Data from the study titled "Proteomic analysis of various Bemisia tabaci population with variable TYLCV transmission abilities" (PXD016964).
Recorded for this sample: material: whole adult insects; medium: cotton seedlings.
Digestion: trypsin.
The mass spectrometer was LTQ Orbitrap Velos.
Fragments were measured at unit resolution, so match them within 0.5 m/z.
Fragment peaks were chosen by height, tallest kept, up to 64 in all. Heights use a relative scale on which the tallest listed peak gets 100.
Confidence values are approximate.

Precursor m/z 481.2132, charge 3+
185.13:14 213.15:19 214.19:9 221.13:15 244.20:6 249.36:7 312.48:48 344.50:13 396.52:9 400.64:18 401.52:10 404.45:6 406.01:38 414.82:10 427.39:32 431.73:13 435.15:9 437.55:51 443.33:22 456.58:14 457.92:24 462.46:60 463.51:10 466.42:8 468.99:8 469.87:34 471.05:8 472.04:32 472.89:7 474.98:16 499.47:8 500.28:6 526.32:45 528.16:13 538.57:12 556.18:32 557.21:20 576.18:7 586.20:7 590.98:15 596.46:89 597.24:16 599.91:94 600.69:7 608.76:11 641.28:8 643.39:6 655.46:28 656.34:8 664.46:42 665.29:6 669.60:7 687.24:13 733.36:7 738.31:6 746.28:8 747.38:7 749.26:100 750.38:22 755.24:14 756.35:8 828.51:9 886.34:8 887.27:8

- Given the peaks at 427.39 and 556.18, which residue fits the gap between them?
  Observed 128.79, residue mass 129.04, matched to glutamate (E).

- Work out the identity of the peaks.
  312.48 (y2) | 427.39 (y3) | 556.18 (y4) | 687.24 (y5) | 344.50 (y5++) | 457.92 (y7++) | 526.32 (y8++) | 599.91 (y9++) | 664.46 (y10++) | 462.46 (y11+++) | 244.20 (b3) | 641.28 (b6) | 886.34 (b8) | 499.47 (b9-H2O++)

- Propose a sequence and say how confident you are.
  GGEFHLNMEDHR
Match confidence: secure, 99%

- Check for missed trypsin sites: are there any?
  No missed cleavages.

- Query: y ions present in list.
  y2, y3, y4, y5, y7, y8, y9, y10 and y11.

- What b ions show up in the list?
  b3, b6 and b8.

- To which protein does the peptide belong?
  Uncharacterized protein (BEMITA_LOCUS12405, A0A9P0F686), residues 247 to 258.